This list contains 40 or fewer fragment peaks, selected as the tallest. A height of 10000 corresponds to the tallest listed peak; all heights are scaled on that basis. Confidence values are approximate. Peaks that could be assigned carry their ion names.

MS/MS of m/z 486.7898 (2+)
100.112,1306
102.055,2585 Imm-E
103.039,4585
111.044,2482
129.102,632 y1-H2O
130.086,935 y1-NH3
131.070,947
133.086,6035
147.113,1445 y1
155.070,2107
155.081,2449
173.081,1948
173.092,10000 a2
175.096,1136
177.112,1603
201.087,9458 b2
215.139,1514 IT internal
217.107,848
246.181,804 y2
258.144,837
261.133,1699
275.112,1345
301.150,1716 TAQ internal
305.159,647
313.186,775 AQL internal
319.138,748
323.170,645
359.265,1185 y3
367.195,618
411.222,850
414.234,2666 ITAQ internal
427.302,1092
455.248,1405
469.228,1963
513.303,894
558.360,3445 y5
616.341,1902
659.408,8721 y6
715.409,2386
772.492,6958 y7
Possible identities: {"AEITAQLVK": 0.99}
Elemental formula: C43H77N11O14; Calculated monoisotopic mass: 971.5651 Da; Precursor error: -0.1 ppm; Share of listed intensity explained: 55%; Bonds covered: 6 of 8; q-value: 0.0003; Species: Synechocystis sp.; Measured neutral mass: 971.565 Da

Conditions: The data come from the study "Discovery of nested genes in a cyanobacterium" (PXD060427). Sampled organism(s): Synechocystis sp. PCC 6803. Experimental condition: strain: PCC 6803 wild type; material: cells; genotype: wild type carrying rhamnose-inducible FLAG-tagged protein plasmid; medium: CD medium, high-density cultivation; time: 24 h after rhamnose induction; extract: anti-FLAG co-immunoprecipitation eluate. Enzymatic digestion was performed using trypsin. The instrument was Q Exactive HF. Peaks come from MaxQuant's processed lists, in which most multiply charged fragments are given as 1+.